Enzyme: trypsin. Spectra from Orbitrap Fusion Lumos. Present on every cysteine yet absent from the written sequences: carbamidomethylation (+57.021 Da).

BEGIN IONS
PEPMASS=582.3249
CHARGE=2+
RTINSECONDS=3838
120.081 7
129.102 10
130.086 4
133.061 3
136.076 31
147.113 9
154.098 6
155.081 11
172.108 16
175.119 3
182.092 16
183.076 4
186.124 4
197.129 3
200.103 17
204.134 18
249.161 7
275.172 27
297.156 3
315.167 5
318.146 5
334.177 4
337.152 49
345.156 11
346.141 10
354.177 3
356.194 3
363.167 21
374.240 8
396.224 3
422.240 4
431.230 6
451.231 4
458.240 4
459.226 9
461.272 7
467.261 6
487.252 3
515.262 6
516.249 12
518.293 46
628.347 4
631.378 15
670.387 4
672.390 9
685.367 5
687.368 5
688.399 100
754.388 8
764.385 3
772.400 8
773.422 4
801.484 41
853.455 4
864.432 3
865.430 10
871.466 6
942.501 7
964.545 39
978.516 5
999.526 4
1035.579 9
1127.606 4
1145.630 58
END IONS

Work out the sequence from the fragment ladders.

Precursor m/z = 582.3249, charge = 2+, neutral mass = 1162.635 Da.

Reading from the C-terminal end, the y series starts at water plus a proton (19.018):
y1 147.113: +128.095 = K
y2 204.134: +57.021 = G
y3 275.172: +71.038 = A
y4 374.240: +99.068 = V
y5 461.272: +87.032 = S
y6 518.293: +57.021 = G
y7 631.378: +113.085 = L/I
y8 688.399: +57.021 = G
y9 801.484: +113.085 = L/I
y10 964.545: +163.061 = Y
y11 1035.579: +71.034 = A
What is left from the last y ion to MH+: 128.06 = Q

From a start of one proton (1.007), the b ions read from the N-terminal end:
b2 200.103: +199.096 = a mass that would fit A + Q
b3 363.167: +163.064 = Y

QAYLGIGSVAGK is the matched peptide, and its calculated mass is 1162.635 Da. These steps cannot tell L from I.

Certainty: 99%
Explained peaks: 129.102 -> y1-H2O, 130.086 -> y1-NH3, 136.076 -> imm. Y, 147.113 -> y1, 172.108 -> a2, 182.092 -> b2-H2O, 183.076 -> b2-NH3, 186.124 -> y2-H2O, 200.103 -> b2, 204.134 -> y2, 275.172 -> y3, 315.167 -> GIGS internal, 334.177 -> YLG internal, 345.156 -> b3-H2O, 346.141 -> b3-NH3, 363.167 -> b3, 374.240 -> y4, 458.240 -> b4-H2O, 459.226 -> b4-NH3, 461.272 -> y5, 515.262 -> b5-H2O, 516.249 -> b5-NH3, 518.293 -> y6, 628.347 -> b6-H2O, 631.378 -> y7, 670.387 -> y8-H2O, 685.367 -> b7-H2O, 688.399 -> y8, 772.400 -> b8-H2O, 801.484 -> y9, 871.466 -> b9-H2O, 942.501 -> b10-H2O, 964.545 -> y10, 999.526 -> b11-H2O, 1035.579 -> y11